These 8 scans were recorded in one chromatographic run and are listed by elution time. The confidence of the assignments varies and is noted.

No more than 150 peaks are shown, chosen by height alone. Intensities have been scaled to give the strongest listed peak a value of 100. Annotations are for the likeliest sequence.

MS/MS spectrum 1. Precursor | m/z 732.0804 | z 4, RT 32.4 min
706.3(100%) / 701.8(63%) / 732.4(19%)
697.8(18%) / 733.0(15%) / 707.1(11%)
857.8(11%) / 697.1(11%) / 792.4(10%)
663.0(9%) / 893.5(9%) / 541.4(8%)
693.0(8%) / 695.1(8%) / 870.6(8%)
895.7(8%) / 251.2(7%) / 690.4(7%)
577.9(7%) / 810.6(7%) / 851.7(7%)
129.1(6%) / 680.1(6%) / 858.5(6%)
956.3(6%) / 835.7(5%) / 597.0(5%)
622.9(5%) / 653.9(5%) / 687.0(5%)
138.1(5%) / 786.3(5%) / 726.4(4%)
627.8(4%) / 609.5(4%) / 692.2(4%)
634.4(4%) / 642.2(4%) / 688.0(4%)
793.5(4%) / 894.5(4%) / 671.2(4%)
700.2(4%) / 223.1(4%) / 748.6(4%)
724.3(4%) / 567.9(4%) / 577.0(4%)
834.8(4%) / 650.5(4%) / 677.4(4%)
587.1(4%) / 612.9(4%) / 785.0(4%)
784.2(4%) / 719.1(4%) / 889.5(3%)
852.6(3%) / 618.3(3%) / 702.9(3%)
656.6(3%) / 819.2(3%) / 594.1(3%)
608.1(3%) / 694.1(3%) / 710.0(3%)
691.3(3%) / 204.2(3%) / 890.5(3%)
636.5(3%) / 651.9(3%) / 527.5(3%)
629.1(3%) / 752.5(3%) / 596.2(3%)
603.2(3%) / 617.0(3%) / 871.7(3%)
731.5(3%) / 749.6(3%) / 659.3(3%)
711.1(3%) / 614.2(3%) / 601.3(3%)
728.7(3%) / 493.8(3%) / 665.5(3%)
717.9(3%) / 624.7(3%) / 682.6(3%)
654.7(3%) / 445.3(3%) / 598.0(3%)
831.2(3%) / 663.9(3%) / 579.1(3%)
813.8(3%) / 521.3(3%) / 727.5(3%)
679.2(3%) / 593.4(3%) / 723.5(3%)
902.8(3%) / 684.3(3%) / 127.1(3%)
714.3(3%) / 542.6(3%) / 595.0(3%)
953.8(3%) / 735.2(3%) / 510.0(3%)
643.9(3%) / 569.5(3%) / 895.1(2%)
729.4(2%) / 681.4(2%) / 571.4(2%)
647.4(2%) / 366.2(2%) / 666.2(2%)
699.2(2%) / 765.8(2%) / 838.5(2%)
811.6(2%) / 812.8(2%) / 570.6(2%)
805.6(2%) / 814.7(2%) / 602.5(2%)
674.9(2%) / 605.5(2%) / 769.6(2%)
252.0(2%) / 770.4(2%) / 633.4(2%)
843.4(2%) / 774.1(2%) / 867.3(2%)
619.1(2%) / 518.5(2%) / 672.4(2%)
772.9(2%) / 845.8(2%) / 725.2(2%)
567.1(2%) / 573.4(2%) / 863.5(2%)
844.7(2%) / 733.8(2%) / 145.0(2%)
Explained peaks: 521.3 is y(4); 634.4 is y(5) +L; 792.4 is y(7) +GT; 893.5 is y(8) +T; 251.2 is b(2) +HL; 366.2 is b(3) +D; 726.4 is b(6) +AC[Carbamidomethyl]E; 706.3 is b(13)-H2O^2+ or b(19)-H2O^3+; 727.5 is b(6) M+1; 793.5 is y(7) M+1; 894.5 is y(8) M+1
Leading candidate: HLDAC[Carbamidomethyl]ETM[Carbamidomethyl]GNATAIC[Carbamidomethyl]SDKTGTLTMNR [65%] / other [35%]
Measured neutral mass: 2924.292 Da

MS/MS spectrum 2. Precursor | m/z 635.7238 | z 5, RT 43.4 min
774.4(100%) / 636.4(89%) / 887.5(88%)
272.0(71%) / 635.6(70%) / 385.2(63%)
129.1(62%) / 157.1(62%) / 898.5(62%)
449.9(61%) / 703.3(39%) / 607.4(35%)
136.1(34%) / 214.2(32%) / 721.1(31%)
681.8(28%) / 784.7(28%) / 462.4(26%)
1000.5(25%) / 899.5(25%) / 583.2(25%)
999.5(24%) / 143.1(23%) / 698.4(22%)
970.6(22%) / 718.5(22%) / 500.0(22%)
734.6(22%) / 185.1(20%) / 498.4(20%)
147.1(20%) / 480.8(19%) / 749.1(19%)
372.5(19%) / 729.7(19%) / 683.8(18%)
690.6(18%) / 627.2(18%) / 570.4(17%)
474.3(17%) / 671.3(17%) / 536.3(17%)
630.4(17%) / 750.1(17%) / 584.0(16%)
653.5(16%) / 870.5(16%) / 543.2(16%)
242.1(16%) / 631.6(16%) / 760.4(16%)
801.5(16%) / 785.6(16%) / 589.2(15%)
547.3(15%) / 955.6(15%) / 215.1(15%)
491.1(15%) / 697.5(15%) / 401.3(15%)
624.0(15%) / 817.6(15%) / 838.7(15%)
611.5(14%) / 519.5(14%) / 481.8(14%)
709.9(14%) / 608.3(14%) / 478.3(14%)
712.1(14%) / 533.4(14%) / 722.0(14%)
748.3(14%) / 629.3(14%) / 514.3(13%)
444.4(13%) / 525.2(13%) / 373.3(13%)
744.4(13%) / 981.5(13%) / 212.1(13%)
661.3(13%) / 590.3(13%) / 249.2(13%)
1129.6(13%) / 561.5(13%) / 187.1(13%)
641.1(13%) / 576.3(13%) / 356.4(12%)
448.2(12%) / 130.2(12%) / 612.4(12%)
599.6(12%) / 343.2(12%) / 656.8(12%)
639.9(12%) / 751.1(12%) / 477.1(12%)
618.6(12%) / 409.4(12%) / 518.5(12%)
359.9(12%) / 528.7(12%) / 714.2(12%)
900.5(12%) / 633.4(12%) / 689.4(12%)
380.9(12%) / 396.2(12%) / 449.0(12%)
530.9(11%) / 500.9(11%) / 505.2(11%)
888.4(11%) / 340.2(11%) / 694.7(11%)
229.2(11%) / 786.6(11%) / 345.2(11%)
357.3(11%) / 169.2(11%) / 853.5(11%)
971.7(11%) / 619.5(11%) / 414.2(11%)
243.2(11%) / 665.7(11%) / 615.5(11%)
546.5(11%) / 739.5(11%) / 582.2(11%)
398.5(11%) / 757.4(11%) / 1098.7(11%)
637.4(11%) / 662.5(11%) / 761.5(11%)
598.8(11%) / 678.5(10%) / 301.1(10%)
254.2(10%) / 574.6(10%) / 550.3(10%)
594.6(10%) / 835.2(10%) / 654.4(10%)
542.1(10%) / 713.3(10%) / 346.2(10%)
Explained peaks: 147.1 is y(1) +K; 536.3 is y(4) +C[Carbamidomethyl]TQ; 607.4 is y(5) +A; 744.4 is y(6) +H; 801.5 is y(7) +G; 898.5 is y(8) +P; 449.9 is y(8)^2+; 999.5 is y(9) +T; 1098.7 is y(10) +V; 721.1 is y(13)^2+ +PNM; 185.1 is b(2) +AL; 272.0 is b(3) +S; 718.5 is b(6) +DH[Carbamidomethyl]H; 817.6 is b(7) +V; 129.1 is y(1)-H2O; 157.1 is a(2); 136.1 is imm. Y; 608.3 is y(5) M+1; 899.5 is y(8) M+1
Leading candidate: ALSDH[Carbamidomethyl]HVYLEGTLLKPNMVTPGHAC[Carbamidomethyl]TQK [20%] / ALSDHH[Carbamidomethyl]VYLEGTLLKPNMVTPGHAC[Carbamidomethyl]TQK [20%] / [Carbamidomethyl]-ALSDHHVYLEGTLLKPNMVTPGHAC[Carbamidomethyl]TQK [15%] / ALSD[Carbamidomethyl]HHVYLEGTLLKPNMVTPGHAC[Carbamidomethyl]TQK [5%] / other [40%]
The site of the modification is ambiguous.
Measured neutral mass: 3173.583 Da

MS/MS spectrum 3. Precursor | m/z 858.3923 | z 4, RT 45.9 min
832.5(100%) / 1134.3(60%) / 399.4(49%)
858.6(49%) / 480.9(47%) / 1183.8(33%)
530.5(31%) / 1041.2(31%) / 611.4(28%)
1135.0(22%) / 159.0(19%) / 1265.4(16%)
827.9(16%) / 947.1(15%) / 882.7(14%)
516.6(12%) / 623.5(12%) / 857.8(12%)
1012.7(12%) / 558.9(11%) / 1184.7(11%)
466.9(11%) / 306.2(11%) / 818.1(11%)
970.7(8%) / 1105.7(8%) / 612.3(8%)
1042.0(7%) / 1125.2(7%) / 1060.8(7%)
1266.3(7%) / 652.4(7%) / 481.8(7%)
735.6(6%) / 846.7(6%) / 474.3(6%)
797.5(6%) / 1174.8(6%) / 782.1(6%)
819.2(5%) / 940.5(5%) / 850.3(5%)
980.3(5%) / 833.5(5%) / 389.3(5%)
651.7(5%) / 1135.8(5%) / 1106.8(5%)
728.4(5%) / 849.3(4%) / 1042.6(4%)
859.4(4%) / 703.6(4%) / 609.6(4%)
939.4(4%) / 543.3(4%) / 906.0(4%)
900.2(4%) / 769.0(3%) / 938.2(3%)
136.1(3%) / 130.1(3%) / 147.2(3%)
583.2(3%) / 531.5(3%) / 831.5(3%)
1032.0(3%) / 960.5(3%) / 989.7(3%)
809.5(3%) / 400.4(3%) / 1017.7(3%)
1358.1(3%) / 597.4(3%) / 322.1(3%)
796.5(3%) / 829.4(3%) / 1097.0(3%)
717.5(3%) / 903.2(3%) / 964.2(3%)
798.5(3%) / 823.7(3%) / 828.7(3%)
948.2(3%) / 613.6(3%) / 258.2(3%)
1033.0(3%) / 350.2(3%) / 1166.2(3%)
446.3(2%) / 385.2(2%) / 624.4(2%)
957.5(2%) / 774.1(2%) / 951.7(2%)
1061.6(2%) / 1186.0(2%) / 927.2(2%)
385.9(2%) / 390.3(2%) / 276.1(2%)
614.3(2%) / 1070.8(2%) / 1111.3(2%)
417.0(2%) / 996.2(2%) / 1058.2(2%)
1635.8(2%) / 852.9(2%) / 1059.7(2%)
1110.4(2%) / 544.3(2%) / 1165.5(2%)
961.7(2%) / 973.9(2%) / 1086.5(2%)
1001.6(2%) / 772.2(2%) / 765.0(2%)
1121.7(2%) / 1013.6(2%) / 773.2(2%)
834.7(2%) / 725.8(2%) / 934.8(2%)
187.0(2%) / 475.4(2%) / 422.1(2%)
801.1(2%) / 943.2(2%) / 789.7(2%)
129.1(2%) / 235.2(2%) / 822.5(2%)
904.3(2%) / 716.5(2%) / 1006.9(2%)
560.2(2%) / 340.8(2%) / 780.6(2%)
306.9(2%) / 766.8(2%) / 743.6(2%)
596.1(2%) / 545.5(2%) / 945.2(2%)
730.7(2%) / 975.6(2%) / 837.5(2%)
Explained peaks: 147.2 is y(1) +K; 276.1 is y(2) +E; 389.3 is y(3) +L; 474.3 is b(4); 611.4 is b(5) +H; 306.2 is b(5)^2+; 797.5 is b(6) +W; 399.4 is b(6)^2+; 960.5 is b(7) +Y; 480.9 is b(7)^2+; 530.5 is b(8)^2+ +V; 558.9 is b(9)^2+ +G; 623.5 is b(10)^2+ +E; 939.4 is b(16)^2+; 1012.7 is b(17)^2+ +F; 258.2 is y(2)-H2O; 136.1 is imm. Y; 159.0 is imm. W; 475.4 is b(4) M+1; 612.3 is b(5) M+1; 798.5 is b(6) M+1; 961.7 is b(7) M+1
Leading candidate: RAFVHWYVGEGMEEGEFSEAREDM[Carbamidomethyl]AALEK [45%] / RAFVHWYVGEGMEEGEFSE[Carbamidomethyl]AREDMAALEK [10%] / RAFVHWYVGEGMEEGEFSEARE[Carbamidomethyl]DMAALEK [5%] / RAFVHWYVGEGMEEGEFSEARED[Carbamidomethyl]MAALEK [5%] / other [35%]
The site of the modification is ambiguous.
Measured neutral mass: 3429.540 Da

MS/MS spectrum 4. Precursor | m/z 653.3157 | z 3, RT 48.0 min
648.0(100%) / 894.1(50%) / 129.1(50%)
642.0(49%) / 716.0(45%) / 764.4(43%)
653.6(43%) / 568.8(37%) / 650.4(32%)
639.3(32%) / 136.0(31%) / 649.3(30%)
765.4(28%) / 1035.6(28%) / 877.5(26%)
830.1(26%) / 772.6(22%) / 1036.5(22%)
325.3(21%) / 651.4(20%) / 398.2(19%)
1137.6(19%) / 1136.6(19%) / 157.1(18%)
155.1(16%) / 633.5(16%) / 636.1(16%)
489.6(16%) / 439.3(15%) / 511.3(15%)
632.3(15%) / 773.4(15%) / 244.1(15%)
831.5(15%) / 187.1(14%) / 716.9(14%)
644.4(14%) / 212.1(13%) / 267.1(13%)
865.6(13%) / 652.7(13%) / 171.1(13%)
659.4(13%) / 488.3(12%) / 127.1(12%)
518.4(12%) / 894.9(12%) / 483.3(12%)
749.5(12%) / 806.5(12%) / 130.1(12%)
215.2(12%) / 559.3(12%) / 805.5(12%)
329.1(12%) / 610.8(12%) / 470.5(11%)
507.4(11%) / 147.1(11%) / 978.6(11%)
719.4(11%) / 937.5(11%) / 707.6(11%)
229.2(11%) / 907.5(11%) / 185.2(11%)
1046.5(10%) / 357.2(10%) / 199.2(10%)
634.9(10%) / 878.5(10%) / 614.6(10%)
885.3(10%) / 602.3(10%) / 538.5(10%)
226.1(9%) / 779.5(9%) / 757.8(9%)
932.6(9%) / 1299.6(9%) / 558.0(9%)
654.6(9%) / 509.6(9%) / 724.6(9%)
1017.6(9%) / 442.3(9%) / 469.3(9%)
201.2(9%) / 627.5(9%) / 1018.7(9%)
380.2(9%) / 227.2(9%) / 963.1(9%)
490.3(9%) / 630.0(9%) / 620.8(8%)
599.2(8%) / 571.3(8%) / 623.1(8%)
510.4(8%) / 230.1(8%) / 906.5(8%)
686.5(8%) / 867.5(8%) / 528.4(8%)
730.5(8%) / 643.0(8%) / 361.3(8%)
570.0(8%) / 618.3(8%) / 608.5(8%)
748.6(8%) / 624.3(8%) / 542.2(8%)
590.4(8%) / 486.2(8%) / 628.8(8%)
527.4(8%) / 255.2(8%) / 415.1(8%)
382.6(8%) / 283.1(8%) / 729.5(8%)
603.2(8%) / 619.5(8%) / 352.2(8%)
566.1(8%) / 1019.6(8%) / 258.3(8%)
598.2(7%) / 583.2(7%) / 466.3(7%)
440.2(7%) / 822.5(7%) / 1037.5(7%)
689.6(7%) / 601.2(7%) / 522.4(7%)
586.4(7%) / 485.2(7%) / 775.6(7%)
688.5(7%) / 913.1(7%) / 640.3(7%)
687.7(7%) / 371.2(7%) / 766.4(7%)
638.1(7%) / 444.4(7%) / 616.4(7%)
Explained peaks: 147.1 is y(1) +K; 649.3 is y(4) +C[Carbamidomethyl]WR; 764.4 is y(5) +D; 877.5 is y(6) +L; 978.6 is y(7) +T; 1035.6 is y(8) +G; 518.4 is y(8)^2+; 1136.6 is y(9) +T; 568.8 is y(9)^2+; 1299.6 is y(10) +Y; 650.4 is y(10)^2+; 716.0 is y(11)^2+ +M; 772.6 is y(12)^2+ +I; 830.1 is y(13)^2+ +D; 865.6 is y(14)^2+ +A; 894.1 is y(15)^2+ +G; 229.2 is b(2) +[Carbamyl]-KG; 528.4 is b(5) +ADI; 659.4 is b(6) +M; 822.5 is b(7) +Y; 129.1 is y(1)-H2O; 212.1 is b(2)-NH3; 283.1 is b(3)-NH3; 398.2 is b(4)-NH3; 511.3 is b(5)-NH3; 201.2 is a(2); 906.5 is b(15)^2+ or b(8)-NH3; 136.0 is imm. Y; 765.4 is y(5) M+1; 878.5 is y(6) M+1; 1036.5 is y(8) M+1
Leading candidate: [Carbamyl]-KGADIMYTGTLDC[Carbamidomethyl]WRK [80%] / K[Carbamyl]GADIMYTGTLDC[Carbamidomethyl]WRK [10%]
The site of the modification is ambiguous.
Measured neutral mass: 1956.925 Da

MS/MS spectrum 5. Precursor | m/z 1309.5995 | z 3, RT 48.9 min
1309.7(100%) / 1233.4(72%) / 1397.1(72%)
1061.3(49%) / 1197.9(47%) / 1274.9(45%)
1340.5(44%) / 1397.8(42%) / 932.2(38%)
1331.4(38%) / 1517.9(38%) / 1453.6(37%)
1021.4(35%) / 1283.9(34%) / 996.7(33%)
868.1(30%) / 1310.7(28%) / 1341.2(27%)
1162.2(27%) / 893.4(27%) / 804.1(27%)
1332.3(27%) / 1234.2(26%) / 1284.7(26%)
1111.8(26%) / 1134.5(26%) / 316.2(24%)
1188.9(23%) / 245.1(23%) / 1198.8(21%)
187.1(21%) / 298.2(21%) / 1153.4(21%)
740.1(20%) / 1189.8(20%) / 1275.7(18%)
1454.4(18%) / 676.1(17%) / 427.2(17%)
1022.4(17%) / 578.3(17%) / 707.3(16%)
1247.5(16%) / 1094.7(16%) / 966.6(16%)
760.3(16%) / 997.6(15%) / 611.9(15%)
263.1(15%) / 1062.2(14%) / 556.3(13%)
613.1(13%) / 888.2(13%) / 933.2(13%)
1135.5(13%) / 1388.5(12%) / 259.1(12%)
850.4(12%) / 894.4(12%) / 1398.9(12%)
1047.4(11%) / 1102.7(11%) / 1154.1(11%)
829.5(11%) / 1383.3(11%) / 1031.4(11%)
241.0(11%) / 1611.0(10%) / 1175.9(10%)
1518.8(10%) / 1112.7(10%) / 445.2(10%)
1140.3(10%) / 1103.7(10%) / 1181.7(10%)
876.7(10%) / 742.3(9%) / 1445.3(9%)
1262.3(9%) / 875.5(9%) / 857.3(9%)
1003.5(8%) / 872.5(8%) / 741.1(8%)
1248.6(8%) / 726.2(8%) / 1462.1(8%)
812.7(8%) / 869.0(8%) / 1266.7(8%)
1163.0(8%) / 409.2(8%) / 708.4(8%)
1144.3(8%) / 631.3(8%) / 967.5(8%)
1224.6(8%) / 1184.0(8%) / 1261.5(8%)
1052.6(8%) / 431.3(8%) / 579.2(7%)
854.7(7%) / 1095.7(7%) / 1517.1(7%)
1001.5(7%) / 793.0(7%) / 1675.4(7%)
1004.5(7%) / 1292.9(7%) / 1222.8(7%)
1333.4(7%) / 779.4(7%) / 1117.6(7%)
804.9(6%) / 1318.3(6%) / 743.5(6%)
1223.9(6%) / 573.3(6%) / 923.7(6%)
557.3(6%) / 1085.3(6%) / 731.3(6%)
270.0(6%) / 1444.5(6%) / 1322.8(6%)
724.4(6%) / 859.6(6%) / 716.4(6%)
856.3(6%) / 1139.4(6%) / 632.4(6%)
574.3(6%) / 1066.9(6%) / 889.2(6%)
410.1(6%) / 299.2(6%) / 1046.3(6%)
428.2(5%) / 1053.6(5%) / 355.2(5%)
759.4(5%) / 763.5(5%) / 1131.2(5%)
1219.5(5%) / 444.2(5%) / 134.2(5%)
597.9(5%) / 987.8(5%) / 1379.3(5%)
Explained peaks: 134.2 is y(1) +D; 263.1 is y(2) +E; 578.3 is y(5) +EGE; 707.3 is y(6) +E; 893.4 is y(8) +GE; 1021.4 is y(9) +Q; 1134.5 is y(10) +L; 1247.5 is y(11) +L; 716.4 is b(6); 829.5 is b(7) +L; 966.6 is b(8) +H; 1094.7 is b(9) +Q; 1222.8 is b(10) +Q; 611.9 is b(10)^2+; 676.1 is b(11)^2+ +Q; 740.1 is b(12)^2+ +Q; 804.1 is b(13)^2+ +Q; 868.1 is b(14)^2+ +Q; 932.2 is b(15)^2+ +Q; 996.7 is b(16)^2+ +E; 1061.3 is b(17)^2+ +E; 1111.8 is b(18)^2+ +T; 1162.2 is b(19)^2+ +T; 1197.9 is b(20)^2+ +A; 1233.4 is b(21)^2+ +A; 1283.9 is b(22)^2+ +T; 1340.5 is b(23)^2+ +L; 1397.1 is b(24)^2+ +L; 1453.6 is b(25)^2+ +L; 579.2 is y(5) M+1; 708.4 is y(6) M+1; 894.4 is y(8) M+1; 967.5 is b(8) M+1; 1022.4 is y(9) M+1; 1095.7 is b(9) M+1; 1135.5 is y(10) M+1; 1223.9 is b(10) M+1; 1248.6 is y(11) M+1
Leading candidate: RAAC[Carbamidomethyl]EQLHQQQQQQQEETTAATLLLQGEEEGEED picked at isotope +1 [25%] / RAAC[Carbamidomethyl]EQLHQQQQQQQ[Deamidated]EETTAATLLLQGEEEGEED [15%] / RAAC[Carbamidomethyl]EQLHQQQQQQ[Deamidated]QEETTAATLLLQGEEEGEED [15%] / RAAC[Carbamidomethyl]EQLHQQQQQ[Deamidated]QQEETTAATLLLQGEEEGEED [10%] / other [35%]
Measured neutral mass: 3925.777 Da (M+1 peak)

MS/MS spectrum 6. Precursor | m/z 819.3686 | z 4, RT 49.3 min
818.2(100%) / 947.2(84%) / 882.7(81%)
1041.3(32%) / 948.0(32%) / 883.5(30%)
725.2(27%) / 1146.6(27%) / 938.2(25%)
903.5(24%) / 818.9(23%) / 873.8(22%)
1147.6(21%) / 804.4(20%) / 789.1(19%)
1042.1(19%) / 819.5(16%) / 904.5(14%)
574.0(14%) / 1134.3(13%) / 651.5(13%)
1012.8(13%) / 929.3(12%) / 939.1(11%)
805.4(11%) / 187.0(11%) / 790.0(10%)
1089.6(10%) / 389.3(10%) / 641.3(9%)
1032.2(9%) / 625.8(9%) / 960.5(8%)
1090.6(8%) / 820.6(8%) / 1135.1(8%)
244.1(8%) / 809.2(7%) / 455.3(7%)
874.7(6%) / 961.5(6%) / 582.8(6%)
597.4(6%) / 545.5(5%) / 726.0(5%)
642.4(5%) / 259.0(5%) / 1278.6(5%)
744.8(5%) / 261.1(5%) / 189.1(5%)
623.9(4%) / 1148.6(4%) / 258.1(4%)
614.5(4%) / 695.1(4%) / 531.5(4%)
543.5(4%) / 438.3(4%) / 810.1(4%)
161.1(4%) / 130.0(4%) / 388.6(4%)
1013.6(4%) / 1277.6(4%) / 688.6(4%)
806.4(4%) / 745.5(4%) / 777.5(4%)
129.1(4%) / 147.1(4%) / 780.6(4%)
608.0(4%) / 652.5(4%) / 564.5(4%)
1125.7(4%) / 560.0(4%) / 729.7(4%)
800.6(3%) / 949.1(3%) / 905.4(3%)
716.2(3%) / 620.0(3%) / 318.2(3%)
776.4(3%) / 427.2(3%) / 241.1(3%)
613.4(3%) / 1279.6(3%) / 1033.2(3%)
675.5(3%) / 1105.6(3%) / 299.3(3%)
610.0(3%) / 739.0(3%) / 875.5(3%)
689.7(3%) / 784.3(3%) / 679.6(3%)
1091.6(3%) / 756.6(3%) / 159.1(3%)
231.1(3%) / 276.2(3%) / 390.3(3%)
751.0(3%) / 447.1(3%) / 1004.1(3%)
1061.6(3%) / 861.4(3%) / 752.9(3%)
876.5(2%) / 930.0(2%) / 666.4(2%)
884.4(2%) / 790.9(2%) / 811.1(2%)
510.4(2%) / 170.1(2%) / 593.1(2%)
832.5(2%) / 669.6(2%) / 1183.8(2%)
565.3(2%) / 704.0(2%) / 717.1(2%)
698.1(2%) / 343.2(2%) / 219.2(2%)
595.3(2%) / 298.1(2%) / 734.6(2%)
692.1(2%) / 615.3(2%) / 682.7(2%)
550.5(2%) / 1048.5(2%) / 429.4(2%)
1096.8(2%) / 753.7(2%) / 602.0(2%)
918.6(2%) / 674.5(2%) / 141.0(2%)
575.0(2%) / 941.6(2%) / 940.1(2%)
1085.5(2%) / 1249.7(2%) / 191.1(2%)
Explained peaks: 147.1 is y(1) +K; 276.2 is y(2) +E; 389.3 is y(3) +L; 219.2 is b(2) +AF; 318.2 is b(3) +V; 455.3 is b(4) +H; 641.3 is b(5) +W; 804.4 is b(6) +Y; 903.5 is b(7) +V; 960.5 is b(8) +G; 1089.6 is b(9) +E; 1146.6 is b(10) +G; 574.0 is b(10)^2+; 1277.6 is b(11) +M; 159.1 is imm. W; 390.3 is y(3) M+1; 642.4 is b(5) M+1; 805.4 is b(6) M+1; 904.5 is b(7) M+1; 961.5 is b(8) M+1; 1090.6 is b(9) M+1; 1147.6 is b(10) M+1
Leading candidate: AFVHWYVGEGMEEGEFSEAREDM[Carbamidomethyl]AALEK [60%] / other [40%]
Measured neutral mass: 3273.445 Da

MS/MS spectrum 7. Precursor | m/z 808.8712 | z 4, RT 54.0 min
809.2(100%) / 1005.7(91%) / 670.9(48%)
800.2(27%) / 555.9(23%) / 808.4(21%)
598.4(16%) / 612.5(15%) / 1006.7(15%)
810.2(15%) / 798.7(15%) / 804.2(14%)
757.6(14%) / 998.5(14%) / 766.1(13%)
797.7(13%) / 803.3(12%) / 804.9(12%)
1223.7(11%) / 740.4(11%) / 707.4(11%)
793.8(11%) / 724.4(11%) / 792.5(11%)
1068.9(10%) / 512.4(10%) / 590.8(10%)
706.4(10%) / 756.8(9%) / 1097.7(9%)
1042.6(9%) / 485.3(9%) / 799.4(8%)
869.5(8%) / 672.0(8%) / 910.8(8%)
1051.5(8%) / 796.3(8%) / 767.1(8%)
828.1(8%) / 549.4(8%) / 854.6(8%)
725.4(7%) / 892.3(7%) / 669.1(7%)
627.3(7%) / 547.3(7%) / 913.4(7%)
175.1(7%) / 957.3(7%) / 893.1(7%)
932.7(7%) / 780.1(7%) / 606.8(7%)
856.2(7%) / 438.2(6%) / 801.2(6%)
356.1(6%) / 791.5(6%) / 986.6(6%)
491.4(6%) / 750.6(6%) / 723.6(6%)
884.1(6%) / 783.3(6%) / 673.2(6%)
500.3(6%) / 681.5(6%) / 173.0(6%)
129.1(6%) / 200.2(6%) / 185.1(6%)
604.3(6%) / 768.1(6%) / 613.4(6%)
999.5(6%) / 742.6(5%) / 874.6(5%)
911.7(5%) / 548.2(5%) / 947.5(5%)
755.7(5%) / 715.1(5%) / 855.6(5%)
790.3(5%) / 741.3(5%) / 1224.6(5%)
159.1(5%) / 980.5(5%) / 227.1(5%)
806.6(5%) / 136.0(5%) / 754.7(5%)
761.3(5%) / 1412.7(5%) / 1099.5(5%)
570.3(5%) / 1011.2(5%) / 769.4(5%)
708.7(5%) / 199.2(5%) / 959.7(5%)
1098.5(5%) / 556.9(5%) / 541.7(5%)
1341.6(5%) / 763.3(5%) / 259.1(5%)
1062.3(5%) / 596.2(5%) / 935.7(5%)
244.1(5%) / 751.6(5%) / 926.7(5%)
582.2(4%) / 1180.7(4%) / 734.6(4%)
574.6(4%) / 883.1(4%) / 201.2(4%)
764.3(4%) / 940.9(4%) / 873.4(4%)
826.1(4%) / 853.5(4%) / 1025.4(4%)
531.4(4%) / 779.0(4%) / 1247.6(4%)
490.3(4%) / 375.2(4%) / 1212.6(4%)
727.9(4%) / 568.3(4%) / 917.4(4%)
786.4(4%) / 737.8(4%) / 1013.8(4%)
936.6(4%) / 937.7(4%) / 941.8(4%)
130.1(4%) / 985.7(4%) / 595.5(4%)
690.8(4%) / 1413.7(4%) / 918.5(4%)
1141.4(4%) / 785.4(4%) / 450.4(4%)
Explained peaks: nothing assigned
Leading candidate: unassigned
Measured neutral mass: 3231.456 Da

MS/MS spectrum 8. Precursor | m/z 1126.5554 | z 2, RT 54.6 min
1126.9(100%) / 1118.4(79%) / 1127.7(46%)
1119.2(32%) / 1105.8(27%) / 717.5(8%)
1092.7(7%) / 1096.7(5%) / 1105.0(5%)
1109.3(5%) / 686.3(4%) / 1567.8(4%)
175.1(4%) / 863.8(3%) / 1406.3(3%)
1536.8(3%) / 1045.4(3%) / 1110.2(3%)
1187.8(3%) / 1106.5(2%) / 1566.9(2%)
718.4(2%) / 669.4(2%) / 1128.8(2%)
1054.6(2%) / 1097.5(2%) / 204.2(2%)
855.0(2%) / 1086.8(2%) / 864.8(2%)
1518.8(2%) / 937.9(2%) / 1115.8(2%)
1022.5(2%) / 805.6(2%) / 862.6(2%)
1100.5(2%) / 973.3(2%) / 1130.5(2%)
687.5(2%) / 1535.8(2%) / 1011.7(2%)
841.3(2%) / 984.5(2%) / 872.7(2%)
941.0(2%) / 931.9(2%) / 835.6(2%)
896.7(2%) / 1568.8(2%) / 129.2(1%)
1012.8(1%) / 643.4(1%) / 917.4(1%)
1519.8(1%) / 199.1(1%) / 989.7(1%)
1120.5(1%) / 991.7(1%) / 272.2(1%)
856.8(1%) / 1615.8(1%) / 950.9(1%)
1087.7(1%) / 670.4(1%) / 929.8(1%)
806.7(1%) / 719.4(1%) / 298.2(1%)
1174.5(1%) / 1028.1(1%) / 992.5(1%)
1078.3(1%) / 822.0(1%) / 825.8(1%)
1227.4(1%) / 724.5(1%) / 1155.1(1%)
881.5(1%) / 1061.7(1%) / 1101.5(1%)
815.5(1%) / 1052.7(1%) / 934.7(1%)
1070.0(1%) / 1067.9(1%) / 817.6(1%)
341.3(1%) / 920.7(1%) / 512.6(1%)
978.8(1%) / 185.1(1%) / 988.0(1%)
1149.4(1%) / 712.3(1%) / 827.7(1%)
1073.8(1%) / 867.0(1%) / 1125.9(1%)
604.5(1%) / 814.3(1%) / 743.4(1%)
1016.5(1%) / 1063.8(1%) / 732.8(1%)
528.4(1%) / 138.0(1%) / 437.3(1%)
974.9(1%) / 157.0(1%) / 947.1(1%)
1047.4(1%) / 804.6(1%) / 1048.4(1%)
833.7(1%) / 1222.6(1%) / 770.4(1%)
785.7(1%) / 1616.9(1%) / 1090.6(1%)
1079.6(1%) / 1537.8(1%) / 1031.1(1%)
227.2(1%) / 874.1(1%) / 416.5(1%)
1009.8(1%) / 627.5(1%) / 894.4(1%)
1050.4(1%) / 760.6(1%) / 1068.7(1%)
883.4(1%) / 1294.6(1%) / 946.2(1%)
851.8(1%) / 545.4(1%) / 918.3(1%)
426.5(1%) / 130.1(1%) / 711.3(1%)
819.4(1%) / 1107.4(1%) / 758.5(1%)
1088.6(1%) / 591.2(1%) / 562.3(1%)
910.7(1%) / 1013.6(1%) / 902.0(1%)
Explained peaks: nothing assigned
Leading candidate: none found
Measured neutral mass: 2251.096 Da

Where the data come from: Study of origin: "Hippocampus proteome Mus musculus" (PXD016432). Sample origin: Mus musculus. Proteins were digested with trypsin. Mass spectrometer Orbitrap Fusion ETD, fragmentation HCD. Fragment tolerance: 0.5 m/z.